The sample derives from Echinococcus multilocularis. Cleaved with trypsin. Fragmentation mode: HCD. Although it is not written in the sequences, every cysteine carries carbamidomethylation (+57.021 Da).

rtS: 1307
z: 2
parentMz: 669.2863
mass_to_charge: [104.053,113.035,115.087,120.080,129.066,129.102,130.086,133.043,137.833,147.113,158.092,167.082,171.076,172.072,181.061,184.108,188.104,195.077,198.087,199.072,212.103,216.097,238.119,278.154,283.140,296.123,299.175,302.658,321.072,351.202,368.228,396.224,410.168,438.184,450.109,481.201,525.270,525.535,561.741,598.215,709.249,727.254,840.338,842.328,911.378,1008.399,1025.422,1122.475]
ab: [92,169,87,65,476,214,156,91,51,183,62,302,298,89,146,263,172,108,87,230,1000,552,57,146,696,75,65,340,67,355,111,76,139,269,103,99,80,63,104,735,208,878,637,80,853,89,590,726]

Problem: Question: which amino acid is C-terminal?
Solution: That is lysine (K).

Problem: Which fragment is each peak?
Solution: {"147.113": "y1", "278.154": "y2", "438.184": "y3", "598.215": "y4", "727.254": "y5", "840.338": "y6", "911.378": "y7", "1025.422": "y8", "1122.475": "y9", "561.741": "y9^2", "216.097": "b2", "129.102": "y1-H2O", "130.086": "y1-NH3", "709.249": "y5-H2O", "1008.399": "y8-NH3", "198.087": "b2-H2O", "199.072": "b2-NH3", "296.123": "b3-NH3", "410.168": "b4-NH3", "481.201": "b5-NH3", "188.104": "a2", "184.108": "internal NP-CO", "212.103": "internal NP", "283.140": "internal PNA", "321.072": "internal CC", "396.224": "internal PNAL", "450.109": "internal ECC", "525.270": "internal PNALE", "104.053": "imm M", "133.043": "imm C(cam)"}

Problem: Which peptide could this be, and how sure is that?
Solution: TNPNALECCMK
Assignment confidence: 99%

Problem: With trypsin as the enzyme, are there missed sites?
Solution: No site was missed.